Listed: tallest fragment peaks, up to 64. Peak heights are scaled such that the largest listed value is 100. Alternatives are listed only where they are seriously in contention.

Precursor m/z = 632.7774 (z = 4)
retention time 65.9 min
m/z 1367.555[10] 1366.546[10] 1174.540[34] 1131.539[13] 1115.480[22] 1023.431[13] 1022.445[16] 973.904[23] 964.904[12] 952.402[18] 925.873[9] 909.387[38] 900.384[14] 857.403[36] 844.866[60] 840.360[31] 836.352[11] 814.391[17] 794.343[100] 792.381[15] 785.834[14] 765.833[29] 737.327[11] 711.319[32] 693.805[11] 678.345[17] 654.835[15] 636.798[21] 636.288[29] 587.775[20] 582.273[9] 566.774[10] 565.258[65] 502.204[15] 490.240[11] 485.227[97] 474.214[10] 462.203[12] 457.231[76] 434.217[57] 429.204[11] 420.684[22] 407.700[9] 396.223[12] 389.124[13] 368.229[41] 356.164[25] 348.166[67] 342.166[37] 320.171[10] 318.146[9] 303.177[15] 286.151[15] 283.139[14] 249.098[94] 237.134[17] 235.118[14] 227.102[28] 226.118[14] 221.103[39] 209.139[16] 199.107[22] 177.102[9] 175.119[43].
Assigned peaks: y1 175.119; int PE-CO 199.107; int HV-CO 209.139; a2 221.103; int PE 227.102; int HP 235.118; int HV 237.134; b2 249.098; y2-NH3 286.151; y2 303.177; a3 320.171; b3 348.166; b6²⁺ 356.164; b7²⁺ 420.684; y3 434.217; a4 457.231; b8-H2O²⁺ 462.203; b4 485.227; y4 565.258; b5 582.273; y9²⁺ 636.288; y5 678.345; y10²⁺ 693.805; b6 711.319; y11²⁺ 737.327; y12²⁺ 765.833; y13-NH3²⁺ 785.834; y6 792.381; y13²⁺ 794.343; y14-NH3²⁺ 836.352; b7 840.360; y14²⁺ 844.866; y15-H2O²⁺ 900.384; y15²⁺ 909.387; b16²⁺ 925.873; y16-H2O²⁺ 964.904; y16²⁺ 973.904; y17²⁺ 1022.445; y8 1115.480
Top hit: (-17.03)-QHVHPEETGGSDRYC(+57.02)NLMMQR (99%)
Precursor mass error: +0.6 ppm; Bond coverage: 18 of 20; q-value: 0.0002; Source protein: Ribonuclease 4 (RNASE4, P34096); Protein's organism: Homo sapiens; Observed mass: 2527.080 Da; Stretches of unproven order: Q1-H2, Y14-C15

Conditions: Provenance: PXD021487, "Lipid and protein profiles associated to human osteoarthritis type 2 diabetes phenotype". Species: Homo sapiens. Human articular cartilage from osteoarthritis patients with or without type 2 diabetes was profiled to find protein (and lipid) differences linked to the metabolic osteoarthritis/diabetes phenotype. The proteomic part uses label-free shotgun LC-MS/MS of cartilage digests. Conditions of this sample: material: cartilage tissue; clinical group: osteoarthritis; extract: tryptic peptide digest. Proteins were cut into peptides with trypsin. Instrument and fragmentation method: Q Exactive, HCD.